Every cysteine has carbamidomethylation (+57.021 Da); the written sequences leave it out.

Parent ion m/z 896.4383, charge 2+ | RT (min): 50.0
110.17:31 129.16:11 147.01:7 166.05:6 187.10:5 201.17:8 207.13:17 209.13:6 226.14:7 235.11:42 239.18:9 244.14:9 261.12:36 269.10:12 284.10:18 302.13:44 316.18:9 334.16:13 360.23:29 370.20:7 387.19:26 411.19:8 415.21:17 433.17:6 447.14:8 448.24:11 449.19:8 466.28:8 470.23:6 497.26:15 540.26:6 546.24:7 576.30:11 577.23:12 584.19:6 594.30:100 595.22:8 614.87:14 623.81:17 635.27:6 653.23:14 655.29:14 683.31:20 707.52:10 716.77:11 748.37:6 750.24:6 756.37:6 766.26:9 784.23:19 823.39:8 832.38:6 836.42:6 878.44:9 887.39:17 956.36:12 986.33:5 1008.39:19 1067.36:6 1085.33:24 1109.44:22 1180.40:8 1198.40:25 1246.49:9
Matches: {"VSDIMHTGDEIPHVNK": 0.99}
Mods: none
Chemical formula: C76H122N22O26S
Monoisotopic mass: 1790.8621 Da
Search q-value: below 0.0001
Stretches of unproven order: V1-S2, G8-D9
Ions assigned: 110.17 immonium H, 129.16 y(1)-18, 147.01 y(1), 187.10 b(2), 244.14 y(2)-17, 261.12 y(2), 284.10 b(3)-18, 302.13 b(3), 360.23 y(3), 387.19 a(4), 415.21 b(4), 497.26 y(4), 546.24 b(5), 576.30 y(5)-18, 577.23 y(5)-17, 594.30 y(5), 595.22 y(5) 13C, 614.87 y(11)-18^2, 623.81 y(11)^2, 655.29 a(6), 683.31 b(6), 707.52 y(6), 716.77 b(13)^2, 756.37 a(7), 766.26 b(7)-18 or b(14)^2, 784.23 b(7), 823.39 b(8)-18, 836.42 y(7), 887.39 p-18^2, 956.36 b(9), 1008.39 y(9), 1067.36 b(10)-18, 1085.33 b(10), 1109.44 y(10), 1180.40 b(11)-18, 1198.40 b(11), 1246.49 y(11)

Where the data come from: Taxonomy: Salmonella phage SPN3US. Sample conditions: material: cells; medium: M9CA medium with glucose. Peptides were generated by digestion with trypsin. Note that the instrument was Orbitrap Fusion Lumos. Fragment tolerance: 0.5 m/z.